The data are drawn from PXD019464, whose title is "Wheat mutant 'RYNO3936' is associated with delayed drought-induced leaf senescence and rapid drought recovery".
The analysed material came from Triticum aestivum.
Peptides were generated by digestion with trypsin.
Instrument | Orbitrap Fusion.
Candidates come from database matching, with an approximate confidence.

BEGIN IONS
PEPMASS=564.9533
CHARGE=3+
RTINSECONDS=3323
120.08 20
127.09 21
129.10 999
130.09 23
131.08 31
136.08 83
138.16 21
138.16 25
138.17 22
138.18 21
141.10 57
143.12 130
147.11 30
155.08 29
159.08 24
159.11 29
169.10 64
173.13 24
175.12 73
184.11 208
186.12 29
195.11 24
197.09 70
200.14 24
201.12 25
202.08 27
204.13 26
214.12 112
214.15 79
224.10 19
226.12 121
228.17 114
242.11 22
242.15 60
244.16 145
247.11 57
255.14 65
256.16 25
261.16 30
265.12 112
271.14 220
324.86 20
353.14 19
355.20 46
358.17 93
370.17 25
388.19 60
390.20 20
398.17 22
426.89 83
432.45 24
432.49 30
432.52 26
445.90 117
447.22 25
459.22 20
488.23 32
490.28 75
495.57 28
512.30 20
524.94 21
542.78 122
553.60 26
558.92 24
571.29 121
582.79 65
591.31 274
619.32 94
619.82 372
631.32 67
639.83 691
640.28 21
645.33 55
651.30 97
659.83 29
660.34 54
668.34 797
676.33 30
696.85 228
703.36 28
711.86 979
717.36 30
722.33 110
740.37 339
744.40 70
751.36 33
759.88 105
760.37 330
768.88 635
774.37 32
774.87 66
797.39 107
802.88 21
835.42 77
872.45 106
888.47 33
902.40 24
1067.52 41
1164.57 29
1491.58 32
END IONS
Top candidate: (+57.02)-VNSGPPPPRDEFAPR
Confidence in the match: 60%
Close rivals: something unlisted (prob. 40%)
Peak labels:
- F immonium, 120.08
- internal GP-CO, 127.09
- a1, 129.10
- internal AP-CO, 141.10
- internal GP, 155.08
- internal AP, 169.10
- y1, 175.12
- internal PP, 195.11
- internal NS, 202.08
- internal SGP-H2O, 224.10
- internal SGP, 242.11
- y2-NH3, 255.14
- b2, 271.14
- b3, 358.17
- b4-NH3, 398.17
- y12 3+, 445.90
- y4, 490.28
- y9 2+, 542.78
- y10-NH3 2+, 582.79
- y10 2+, 591.31
- y5, 619.32
- y11-NH3 2+, 631.32
- y11 2+, 639.83
- y12-NH3 2+, 659.83
- y12 2+, 668.34
- y13 2+, 711.86
- y14-NH3 2+, 760.37
- y14 2+, 768.88
- y9-NH3, 1067.52
- y10-NH3, 1164.57